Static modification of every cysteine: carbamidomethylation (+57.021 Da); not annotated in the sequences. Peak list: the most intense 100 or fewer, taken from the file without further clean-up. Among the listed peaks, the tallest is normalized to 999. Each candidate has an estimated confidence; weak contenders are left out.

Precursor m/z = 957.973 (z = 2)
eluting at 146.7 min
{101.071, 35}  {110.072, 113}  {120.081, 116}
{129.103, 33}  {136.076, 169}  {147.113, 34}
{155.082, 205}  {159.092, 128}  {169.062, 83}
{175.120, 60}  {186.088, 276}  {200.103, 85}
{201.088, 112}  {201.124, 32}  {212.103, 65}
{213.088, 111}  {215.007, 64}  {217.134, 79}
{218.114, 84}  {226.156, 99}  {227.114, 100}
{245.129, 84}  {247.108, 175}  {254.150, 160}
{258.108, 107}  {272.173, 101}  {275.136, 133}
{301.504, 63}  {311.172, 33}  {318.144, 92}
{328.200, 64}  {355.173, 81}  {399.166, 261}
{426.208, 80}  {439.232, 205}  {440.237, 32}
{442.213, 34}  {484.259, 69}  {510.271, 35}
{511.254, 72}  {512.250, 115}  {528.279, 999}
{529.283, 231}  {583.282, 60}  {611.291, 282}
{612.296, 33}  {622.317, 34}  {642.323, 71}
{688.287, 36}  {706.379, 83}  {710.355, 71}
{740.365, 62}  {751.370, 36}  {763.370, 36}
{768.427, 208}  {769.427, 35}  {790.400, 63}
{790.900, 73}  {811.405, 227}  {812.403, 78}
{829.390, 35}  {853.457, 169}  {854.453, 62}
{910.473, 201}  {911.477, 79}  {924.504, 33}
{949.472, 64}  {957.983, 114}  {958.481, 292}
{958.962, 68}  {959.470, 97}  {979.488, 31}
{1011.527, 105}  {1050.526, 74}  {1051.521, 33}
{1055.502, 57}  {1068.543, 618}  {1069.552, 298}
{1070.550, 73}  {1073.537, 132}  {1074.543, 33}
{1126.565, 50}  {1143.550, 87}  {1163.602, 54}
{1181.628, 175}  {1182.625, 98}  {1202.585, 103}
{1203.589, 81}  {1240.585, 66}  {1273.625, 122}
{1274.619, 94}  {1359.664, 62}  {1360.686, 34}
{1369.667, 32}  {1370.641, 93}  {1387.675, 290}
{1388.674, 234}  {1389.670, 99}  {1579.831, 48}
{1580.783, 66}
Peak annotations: y2 (218.114), y3 (275.136), y6 (528.279), y7 (642.323), b2 (245.129), b9 (740.365), b10 (853.457), b11 (910.473), b12 (1073.537), b13 (1202.585), b14 (1273.625), b15 (1387.675), y2-H2O (200.103), y2-NH3 (201.088), y3-NH3 (258.108), y6-NH3 (511.254), b15-H2O (1369.667), b15-NH3 (1370.641), a2 (217.134), a15 (1359.664), internal-PGV (254.150), internal-PGVG (311.172), internal-PGVGQ (439.232), imm(Q) (101.071), imm(F) (120.081), imm(Y) (136.076), internal-PGVGQ iso1 (440.237), y6 iso1 (529.283), b10 iso1 (854.453), b11 iso1 (911.477), b12 iso1 (1074.543), b13 iso1 (1203.589), b14 iso1 (1274.619), b15 iso1 (1388.674), b15 iso2 (1389.670)
Peptide call: FPPLGGGGGIGYEANPGVGQA
Certainty: 0.99
Also possible: nothing close
Formula: C86H127N23O27
Intensity explained: 42%
Cleavages seen: 10 of 20
Protein match: Splicing factor proline and glutamine rich (SFPQ, A0A1D5P8I3)
Protein positions: 571-591
Organism: Gallus gallus
Measured neutral mass: 1913.931 Da
Specificity: one end was not made by the enzyme
Order taken from the database: F1-P2, P3-G9, P16-V18, Q20-A21

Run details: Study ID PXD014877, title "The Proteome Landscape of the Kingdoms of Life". Digest: trypsin. Recorded with HCD fragmentation (instrument: Q Exactive).